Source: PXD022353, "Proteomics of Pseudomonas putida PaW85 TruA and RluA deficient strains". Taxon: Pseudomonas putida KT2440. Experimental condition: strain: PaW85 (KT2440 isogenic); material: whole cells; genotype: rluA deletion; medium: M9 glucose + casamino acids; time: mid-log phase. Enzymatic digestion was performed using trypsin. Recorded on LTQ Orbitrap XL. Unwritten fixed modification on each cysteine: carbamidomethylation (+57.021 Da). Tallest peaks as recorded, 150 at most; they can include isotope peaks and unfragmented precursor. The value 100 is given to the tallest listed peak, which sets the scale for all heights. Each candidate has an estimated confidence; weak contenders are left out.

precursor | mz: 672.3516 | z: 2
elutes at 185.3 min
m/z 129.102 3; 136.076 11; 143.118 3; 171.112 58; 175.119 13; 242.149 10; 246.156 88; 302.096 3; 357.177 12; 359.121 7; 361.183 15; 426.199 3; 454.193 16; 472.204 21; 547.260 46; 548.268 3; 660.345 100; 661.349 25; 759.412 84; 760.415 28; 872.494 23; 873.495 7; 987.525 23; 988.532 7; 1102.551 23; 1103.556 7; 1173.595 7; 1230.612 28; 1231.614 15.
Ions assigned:
mz,ion
175.119,y1
246.156,y2
361.183,y3
547.260,y4
660.345,y5
759.412,y6
872.494,y7
987.525,y8
1102.551,y9
1173.595,y10
1230.612,y11
171.112,b2
242.149,b3
357.177,b4
472.204,b5
454.193,b5-H2O
143.118,a2
302.096,internal ADD
359.121,internal GADD
548.268,y4 isotope
661.349,y5 isotope
760.415,y6 isotope
873.495,y7 isotope
988.532,y8 isotope
1103.556,y9 isotope
1231.614,y11 isotope
Call: LGADDLVIWDAR (confident)
Mods: none
Formula: C60H94N16O19
Precursor error: +0.4 ppm
Share of listed intensity explained: 97%
Organism: Pseudomonas putida
Order not shown by the fragments: none